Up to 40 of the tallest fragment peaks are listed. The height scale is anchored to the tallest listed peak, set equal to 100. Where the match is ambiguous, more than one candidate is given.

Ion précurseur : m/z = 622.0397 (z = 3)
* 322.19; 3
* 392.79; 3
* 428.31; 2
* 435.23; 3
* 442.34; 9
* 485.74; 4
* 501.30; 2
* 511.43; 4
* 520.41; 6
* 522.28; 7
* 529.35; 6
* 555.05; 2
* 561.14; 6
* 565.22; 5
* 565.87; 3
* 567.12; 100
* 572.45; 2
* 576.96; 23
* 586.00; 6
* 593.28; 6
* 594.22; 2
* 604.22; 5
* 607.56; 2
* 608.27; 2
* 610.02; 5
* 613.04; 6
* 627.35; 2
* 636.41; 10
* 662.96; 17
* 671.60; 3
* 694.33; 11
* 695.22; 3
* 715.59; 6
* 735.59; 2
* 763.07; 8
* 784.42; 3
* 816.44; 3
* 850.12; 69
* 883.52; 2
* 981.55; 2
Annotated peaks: 322.19 is y(2) +RF, 435.23 is y(3) +L, 522.28 is y(4) +S, 593.28 is y(5) +A, 694.33 is y(6) +T, 981.55 is y(9) +SSI, 784.42 is b(5), 883.52 is b(6) +V, 442.34 is b(6)++, 485.74 is b(7)++ +S, 529.35 is b(8)++ +S, 586.00 is b(9)++ +I, 636.41 is b(10)++ +T, 715.59 is b(12)++ +AS, 850.12 is b(14)++ +LR, 576.96 is b(9)-H2O++, 627.35 is b(10)-H2O++, 662.96 is b(11)-H2O++, 763.07 is b(13)-H2O++, 428.31 is a(2), 594.22 is y(5) iso1, 695.22 is y(6) iso1
Top candidate: (+229.16)-LISQIVSSITASLRF
Est. probability: 0.99
Molecular formula: C82[13C]4H147N20[15N]O24; Calculated monoisotopic mass: 1863.1032 Da; Bond coverage: 10 of 14; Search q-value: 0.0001; Peptide ends: one end was not made by the enzyme

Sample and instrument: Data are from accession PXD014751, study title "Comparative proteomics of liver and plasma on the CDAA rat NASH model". The sample originates from Rattus norvegicus. Sample details: strain: Han Wistar (RjHan:WI); time: 12 weeks on diet; diet: CDAA and CSAA animals mixed in one TMT plex. The protease used was trypsin. The spectra come from Orbitrap Fusion Lumos, and fragmentation was by CID. The fragment scans are low resolution (about ±0.5 m/z).